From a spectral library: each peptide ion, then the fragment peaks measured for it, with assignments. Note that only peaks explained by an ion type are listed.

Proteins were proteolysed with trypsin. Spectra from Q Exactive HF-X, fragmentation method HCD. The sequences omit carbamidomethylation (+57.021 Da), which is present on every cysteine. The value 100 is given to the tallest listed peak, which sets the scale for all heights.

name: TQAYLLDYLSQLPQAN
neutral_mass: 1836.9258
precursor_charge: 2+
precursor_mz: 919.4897
mz: [101.073, 133.062, 136.077, 187.074, 204.101, 230.117, 297.160, 301.156, 410.247, 412.188, 429.215, 464.219, 542.301, 559.291, 577.300, 690.386, 787.406, 805.415, 968.479, 1063.577, 1081.565]
rel_int: [6.1, 6.2, 5.9, 5.0, 5.7, 11.3, 28.6, 15.7, 4.6, 21.4, 100.0, 7.8, 17.3, 4.8, 5.8, 6.9, 4.8, 6.3, 7.7, 6.9, 5.8]
ann: ["Q immonium", "y(1)", "Y immonium", "y(2)-NH3", "y(2)", "b(2)", "PQA internal", "b(3)", "LPQA internal", "y(4)-NH3", "y(4)", "b(4)", "y(5)", "b(5)-H2O", "b(5)", "b(6)", "b(7)-H2O", "b(7)", "b(8)", "b(9)-H2O", "b(9)"]
Assignment confidence: 99%

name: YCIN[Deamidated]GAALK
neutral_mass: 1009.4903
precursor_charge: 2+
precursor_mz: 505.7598
mz: [129.104, 130.088, 136.078, 147.115, 260.200, 296.109, 315.134, 324.106, 331.239, 424.227, 459.299, 574.328, 687.414, 847.446]
rel_int: [27.1, 14.2, 100.0, 19.9, 7.1, 10.7, 13.1, 33.0, 6.1, 4.2, 15.3, 59.4, 60.5, 19.3]
ann: ["y(1)-H2O", "y(1)-NH3", "Y immonium", "y(1)", "y(2)", "a(2)", "N[Deamidated]GAA internal", "b(2)", "y(3)", "y(8)^2", "y(5)", "y(6)", "y(7)", "y(8)"]
Assignment confidence: 99%